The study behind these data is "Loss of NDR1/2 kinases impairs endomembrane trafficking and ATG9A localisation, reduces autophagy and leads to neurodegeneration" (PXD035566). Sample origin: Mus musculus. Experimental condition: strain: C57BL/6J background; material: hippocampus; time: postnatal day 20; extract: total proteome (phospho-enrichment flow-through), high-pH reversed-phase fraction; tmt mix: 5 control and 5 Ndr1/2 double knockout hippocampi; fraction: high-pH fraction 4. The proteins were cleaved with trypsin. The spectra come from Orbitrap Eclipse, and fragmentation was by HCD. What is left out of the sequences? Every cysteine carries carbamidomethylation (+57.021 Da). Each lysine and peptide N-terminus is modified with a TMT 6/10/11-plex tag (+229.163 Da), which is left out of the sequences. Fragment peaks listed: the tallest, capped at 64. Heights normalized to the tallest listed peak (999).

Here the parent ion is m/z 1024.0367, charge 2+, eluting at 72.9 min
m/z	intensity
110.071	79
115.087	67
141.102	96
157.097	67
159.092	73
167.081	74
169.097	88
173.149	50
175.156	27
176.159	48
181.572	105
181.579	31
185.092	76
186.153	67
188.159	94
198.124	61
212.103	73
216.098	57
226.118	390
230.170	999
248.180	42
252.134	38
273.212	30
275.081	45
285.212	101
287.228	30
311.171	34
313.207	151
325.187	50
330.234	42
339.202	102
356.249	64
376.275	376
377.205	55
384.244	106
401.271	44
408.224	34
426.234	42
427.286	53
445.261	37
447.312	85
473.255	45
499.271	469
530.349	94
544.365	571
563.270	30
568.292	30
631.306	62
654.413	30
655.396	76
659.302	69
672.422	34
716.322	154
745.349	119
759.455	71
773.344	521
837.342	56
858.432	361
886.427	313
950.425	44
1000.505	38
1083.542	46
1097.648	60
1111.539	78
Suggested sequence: M[Oxidation]ADCGGLPQISQPAK, 99%
Elemental formula: C81[13C]8H149N21[15N]2O27S2
Error: -2.7 ppm
Protein: Protein NDRG1 (Ndrg1, Q62433)
Residues: 286-300
Order not fixed by the main ion series: A2-D3, C4-G6, P8-I10
Annotation: 230.170 is intact tag; 376.275 is y1; 377.205 is b1; 384.244 is b2-CH4SO; 447.312 is y2; 499.271 is b3-CH4SO; 544.365 is y3; 563.270 is b3; 654.413 is y4-H2O; 655.396 is y4-NH3; 659.302 is b4-CH4SO; 672.422 is y4; 716.322 is b5-CH4SO; 759.455 is y5; 773.344 is b6-CH4SO; 837.342 is b6; 886.427 is b7-CH4SO; 950.425 is b7; 1097.648 is y8; 1111.539 is b9-CH4SO